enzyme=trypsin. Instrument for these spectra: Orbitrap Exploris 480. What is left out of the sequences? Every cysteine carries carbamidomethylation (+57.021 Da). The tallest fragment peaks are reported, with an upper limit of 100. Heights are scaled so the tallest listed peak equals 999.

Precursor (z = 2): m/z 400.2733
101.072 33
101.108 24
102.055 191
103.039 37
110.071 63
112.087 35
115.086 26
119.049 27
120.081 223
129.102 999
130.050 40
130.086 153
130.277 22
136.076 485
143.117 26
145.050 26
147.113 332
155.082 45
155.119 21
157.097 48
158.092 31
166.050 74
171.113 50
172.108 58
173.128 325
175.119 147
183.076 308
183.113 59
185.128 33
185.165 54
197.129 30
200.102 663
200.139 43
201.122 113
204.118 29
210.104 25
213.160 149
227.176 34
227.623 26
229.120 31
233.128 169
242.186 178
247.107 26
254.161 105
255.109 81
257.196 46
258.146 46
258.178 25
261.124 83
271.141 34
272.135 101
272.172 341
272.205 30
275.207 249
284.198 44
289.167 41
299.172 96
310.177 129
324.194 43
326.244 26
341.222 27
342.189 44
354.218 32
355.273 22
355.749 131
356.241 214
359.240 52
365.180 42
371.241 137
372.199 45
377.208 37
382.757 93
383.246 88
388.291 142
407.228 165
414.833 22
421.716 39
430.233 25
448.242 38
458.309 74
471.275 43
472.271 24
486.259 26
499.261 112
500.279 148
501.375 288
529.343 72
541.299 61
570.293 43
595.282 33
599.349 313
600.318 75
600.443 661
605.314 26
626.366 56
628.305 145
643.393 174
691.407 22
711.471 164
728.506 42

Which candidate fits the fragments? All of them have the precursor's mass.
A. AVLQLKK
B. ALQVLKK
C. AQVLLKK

Choose C, AQVLLKK. Number of matched b and y ions: 6 for A, 5 for B and 8 for C.

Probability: 99%
Ion assignments:
y1 147.11
y2 275.21
y3 388.29
y4 501.38
y5 600.44
y6 728.51
b2 200.10
b3 299.17
y1-H2O 129.10
y1-NH3 130.09
y2-H2O 257.20
y2-NH3 258.18
y6-NH3 711.47
y6-NH3 2+ 356.24
b2-NH3 183.08
a2 172.11
VLL internal 326.24
LLK internal 355.27
immonium Q 101.07
immonium K 101.11